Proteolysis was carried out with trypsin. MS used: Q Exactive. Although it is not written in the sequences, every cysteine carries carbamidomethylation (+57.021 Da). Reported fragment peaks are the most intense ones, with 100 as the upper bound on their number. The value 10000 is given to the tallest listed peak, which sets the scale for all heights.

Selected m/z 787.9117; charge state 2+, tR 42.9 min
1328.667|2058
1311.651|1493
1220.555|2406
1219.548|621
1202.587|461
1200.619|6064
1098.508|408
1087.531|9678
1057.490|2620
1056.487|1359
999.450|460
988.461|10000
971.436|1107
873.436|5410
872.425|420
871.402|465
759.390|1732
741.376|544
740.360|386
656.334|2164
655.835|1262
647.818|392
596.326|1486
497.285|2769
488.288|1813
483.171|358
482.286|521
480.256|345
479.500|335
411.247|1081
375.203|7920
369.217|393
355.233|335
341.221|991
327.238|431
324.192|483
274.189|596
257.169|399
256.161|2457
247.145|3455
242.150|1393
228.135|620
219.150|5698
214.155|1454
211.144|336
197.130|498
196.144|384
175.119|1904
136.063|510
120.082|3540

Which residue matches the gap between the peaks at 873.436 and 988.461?
The peaks are 115.025 apart, matching aspartate (D) with residue mass 115.027.

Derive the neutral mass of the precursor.
It comes to 1573.809 Da, via (m/z − 1.00728) × 2.

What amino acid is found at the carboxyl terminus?
Residue: arginine (R).

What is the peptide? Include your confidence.
FVQLVDNYNAHVR
Certainty: very high

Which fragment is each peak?
y1 +R 175.119 | y2 +V 274.189 | y3 +H 411.247 | y4 +A 482.286 | y5 +N 596.326 | y6 +Y 759.390 | y7 +N 873.436 | y8 +D 988.461 | y9 +V 1087.531 | y10 +L 1200.619 | y11 +Q 1328.667 | b2 +FV 247.145 | b3 +Q 375.203 | b4 +L 488.288 | y8-NH3 971.436 | y11-NH3 1311.651 | y11-H2O^2+ 655.835 | y11-NH3^2+ 656.334 | a2 219.150 | int. QL-CO 214.155 | int. VQ 228.135 | int. QL 242.150 | int. VQL 341.221 | imm. F 120.082
Further peaks fit a co-eluting peptide: AALVYGQMNEPPGAR/2 at m/z 787.40, with b4 355.233 | y5 497.285 | y10 1056.487 | y11 1219.548